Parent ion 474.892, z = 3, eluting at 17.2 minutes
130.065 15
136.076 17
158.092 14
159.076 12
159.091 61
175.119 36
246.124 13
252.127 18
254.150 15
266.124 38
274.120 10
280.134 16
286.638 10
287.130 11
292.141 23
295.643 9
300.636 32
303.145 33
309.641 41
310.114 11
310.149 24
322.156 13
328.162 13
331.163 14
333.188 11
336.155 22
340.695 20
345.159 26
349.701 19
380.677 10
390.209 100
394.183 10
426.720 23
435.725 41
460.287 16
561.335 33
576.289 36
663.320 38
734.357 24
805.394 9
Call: AGHQHSAASWGTGR
Conf.: very strong
Close rivals: none close
Modified residues: none | Formula: C59H87N23O19 | Cleavages seen: 9 of 13 | From protein: Ras2 (PTSG_04610, F2U7X6) | Location: 58-71 | Species: Salpingoeca rosetta | Precursor neutral mass: 1421.654 Da
Peak assignments:
175.119: y1+
333.188: y3+
390.209: y4+
576.289: y5+
663.320: y6+
734.357: y7+
805.394: y8+
266.124: b3+
394.183: b4+
309.641: b6++
345.159: b7++
380.677: b8++
158.092: y1-NH3+
280.134: y5-NH3++
300.636: b6-H2O++
336.155: b7-H2O++
159.076: SA internal
246.124: SW-CO internal
274.120: SW internal
159.091: imm W

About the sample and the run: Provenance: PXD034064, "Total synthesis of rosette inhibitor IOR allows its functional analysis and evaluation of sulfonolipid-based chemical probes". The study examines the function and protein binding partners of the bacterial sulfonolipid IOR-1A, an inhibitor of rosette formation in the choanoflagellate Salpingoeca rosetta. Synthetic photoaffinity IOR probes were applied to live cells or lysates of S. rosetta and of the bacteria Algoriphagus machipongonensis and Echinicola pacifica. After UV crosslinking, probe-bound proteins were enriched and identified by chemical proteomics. The proteins underwent trypsin digestion.